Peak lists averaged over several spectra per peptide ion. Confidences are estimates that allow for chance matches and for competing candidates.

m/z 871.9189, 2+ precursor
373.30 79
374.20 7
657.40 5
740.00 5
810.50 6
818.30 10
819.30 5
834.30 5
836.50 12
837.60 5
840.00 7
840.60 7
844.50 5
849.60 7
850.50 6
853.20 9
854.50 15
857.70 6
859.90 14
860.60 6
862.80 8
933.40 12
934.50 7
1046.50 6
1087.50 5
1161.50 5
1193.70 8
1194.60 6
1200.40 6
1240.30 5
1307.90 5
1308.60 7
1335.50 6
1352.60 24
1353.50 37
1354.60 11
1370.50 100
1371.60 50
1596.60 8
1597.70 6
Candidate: ISAYDFIM[+15.9949]ENGIPEK
Confidence: 99%
Modifications: oxidation on M8
Share of listed intensity explained: 72%
Bonds covered: 8 of 14
Taxon: Schizosaccharomyces pombe
Peaks accounted for:
b12	1370.50
y3	373.30
b12 isotope	1371.60
b12-NH3	1353.50
b12-H2O	1352.60
y8	933.40
b12-NH3 isotope	1354.60
b14	1596.60
y10	1193.70
precursor-H2O 2+	862.80
y8 isotope	934.50
y3 isotope	374.20
y11	1308.60
y9	1046.50
b14 isotope	1597.70
b7	810.50
b10	1200.40
y10 isotope	1194.60
y6	657.40

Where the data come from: The biological material was derived from Schizosaccharomyces pombe. Tandem mass spectra were obtained by CID. Fragments were measured at unit resolution, so match them within 0.5 m/z.